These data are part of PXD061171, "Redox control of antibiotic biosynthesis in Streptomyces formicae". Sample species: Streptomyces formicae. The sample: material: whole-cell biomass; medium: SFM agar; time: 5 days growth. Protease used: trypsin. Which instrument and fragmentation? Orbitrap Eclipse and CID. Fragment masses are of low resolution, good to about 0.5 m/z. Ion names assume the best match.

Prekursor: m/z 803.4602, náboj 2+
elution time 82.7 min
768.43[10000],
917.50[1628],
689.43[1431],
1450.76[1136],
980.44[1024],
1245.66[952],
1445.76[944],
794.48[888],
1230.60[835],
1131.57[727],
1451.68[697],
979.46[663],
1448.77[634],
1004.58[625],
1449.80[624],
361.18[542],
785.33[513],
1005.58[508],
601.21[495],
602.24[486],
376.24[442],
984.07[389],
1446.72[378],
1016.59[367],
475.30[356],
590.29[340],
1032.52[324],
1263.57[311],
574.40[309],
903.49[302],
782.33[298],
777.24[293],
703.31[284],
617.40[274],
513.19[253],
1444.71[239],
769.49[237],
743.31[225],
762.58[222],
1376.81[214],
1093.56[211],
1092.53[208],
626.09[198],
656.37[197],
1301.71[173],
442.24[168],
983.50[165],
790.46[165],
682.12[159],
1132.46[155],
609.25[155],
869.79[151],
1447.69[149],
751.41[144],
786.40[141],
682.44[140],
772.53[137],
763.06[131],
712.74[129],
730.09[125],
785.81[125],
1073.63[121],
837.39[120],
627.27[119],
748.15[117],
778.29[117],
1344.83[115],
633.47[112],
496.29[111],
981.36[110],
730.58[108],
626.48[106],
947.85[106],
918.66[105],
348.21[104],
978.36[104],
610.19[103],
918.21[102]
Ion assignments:
m/z 361.18: y3
m/z 590.29: y6
m/z 703.31: y7
m/z 917.50: y9
m/z 1032.52: y10
m/z 1131.57: y11
m/z 1230.60: y12
m/z 376.24: b1
m/z 475.30: b2
m/z 574.40: b3
m/z 689.43: b4
m/z 903.49: b6
m/z 1016.59: b7
m/z 1245.66: b10
m/z 762.58: a5
m/z 794.48: p-H2O^2+
m/z 1132.46: y11 M+1
Proposed sequence: (tmtpro)-AVVDTLLGGDVSR (near certain)
Modified residues: a TMTpro tag on the N-terminus; Molecular formula: C63[13C]7H121N17[15N]2O23; Intensity explained: 28%; Backbone bonds with an ion: 7 of 12; Residues the ladder does not order: T5-L6, G8-D10, V11-R13